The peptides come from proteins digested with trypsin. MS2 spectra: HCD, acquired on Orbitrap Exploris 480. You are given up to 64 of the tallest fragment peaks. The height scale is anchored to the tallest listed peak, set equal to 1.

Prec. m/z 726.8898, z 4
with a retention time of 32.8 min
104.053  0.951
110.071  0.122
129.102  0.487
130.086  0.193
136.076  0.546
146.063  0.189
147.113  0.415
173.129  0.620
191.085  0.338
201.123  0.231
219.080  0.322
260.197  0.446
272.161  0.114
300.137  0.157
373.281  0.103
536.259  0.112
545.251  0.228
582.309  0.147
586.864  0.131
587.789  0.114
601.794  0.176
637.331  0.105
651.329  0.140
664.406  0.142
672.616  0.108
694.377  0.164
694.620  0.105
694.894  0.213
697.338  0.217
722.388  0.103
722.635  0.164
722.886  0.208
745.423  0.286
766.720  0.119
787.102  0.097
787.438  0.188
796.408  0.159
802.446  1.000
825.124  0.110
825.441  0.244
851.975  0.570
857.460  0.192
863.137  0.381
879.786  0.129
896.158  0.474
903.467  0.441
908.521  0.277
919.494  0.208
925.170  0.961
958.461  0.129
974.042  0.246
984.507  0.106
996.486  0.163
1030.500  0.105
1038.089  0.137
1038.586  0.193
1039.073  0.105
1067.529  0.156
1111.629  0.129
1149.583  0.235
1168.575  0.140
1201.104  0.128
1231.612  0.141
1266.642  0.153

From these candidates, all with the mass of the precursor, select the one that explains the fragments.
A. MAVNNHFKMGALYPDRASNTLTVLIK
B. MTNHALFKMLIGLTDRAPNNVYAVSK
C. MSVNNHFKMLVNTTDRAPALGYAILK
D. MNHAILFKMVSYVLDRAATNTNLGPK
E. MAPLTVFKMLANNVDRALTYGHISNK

Answer: C (MSVNNHFKMLVNTTDRAPALGYAILK). How many b and y ions does each candidate match? 5 for A, 2 for B, 26 for C, 2 for D and 3 for E.

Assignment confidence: 99%
Fragment ions:
- 104.053: Imm-M
- 110.071: Imm-H
- 129.102: y1-18
- 130.086: y1-17
- 136.076: Imm-Y
- 147.113: y1
- 191.085: a2
- 219.080: b2
- 260.197: y2
- 300.137: b3-18
- 373.281: y3
- 545.251: b9^2
- 586.864: y11^2
- 601.794: b10^2
- 651.329: b11^2
- 664.406: y6
- 694.894: y13^2
- 722.388: p-18^4
- 722.635: p-17^4
- 722.886: p-17^4 M+1
- 745.423: y14^2
- 766.720: b21^3
- 787.102: y21^3
- 787.438: y21^3 M+1
- 802.446: y15^2
- 825.124: y22^3
- 851.975: y16^2
- 863.137: y23^3
- 896.158: y24^3
- 908.521: y17^2
- 925.170: y25^3
- 958.461: b8
- 974.042: y18^2
- 1038.089: y19^2
- 1038.586: y19^2 M+1
- 1111.629: y20^2
- 1149.583: b21^2
- 1266.642: b23^2
Likely interfering peptide: SIAYTFLYRDPAKTLTAAEVDAAHQR (4+, m/z 727.88): b2 201.123, b3 272.161, y5 582.309, y6 697.338, y7 796.408, y9 996.486, y10 1067.529, y11 1168.575